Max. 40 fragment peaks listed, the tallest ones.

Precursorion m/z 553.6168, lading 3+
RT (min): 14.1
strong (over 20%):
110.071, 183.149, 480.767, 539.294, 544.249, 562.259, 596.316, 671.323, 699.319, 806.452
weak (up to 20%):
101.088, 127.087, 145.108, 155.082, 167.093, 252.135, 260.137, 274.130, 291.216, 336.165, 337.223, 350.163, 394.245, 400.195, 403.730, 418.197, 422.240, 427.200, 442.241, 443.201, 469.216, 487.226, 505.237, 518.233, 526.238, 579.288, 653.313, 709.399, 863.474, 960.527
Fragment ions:
mz,ion
442.24,y4
539.29,y5
596.32,y6
709.40,y7
806.45,y8
403.73,y8(2+)
863.47,y9
960.53,y10
480.77,y10(2+)
260.14,b1
505.24,b4
562.26,b5
699.32,b6
350.16,b6(2+)
427.20,b8(2+)
579.29,y6-NH3
400.20,b3-H2O
487.23,b4-H2O
544.25,b5-H2O
418.20,b8-H2O(2+)
671.32,a6
127.09,int. PG-CO
155.08,int. PG
252.14,int. PGP
422.24,int. PGPIG
110.07,imm. H
145.11,cleaved tag
Peptide matches:
1. [+144.1021]-DGTSGHPGPIGPP[+15.9949]GPR, probability 65%
Neutral mass: 1657.829 Da

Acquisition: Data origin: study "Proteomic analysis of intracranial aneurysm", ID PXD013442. Species of origin: Homo sapiens. Experimental condition: material: brain vessel tissue; groups in itraq mix: control and three intracranial aneurysm subgroups (pooled). Cleaved with trypsin. Acquired on LTQ Orbitrap with HCD.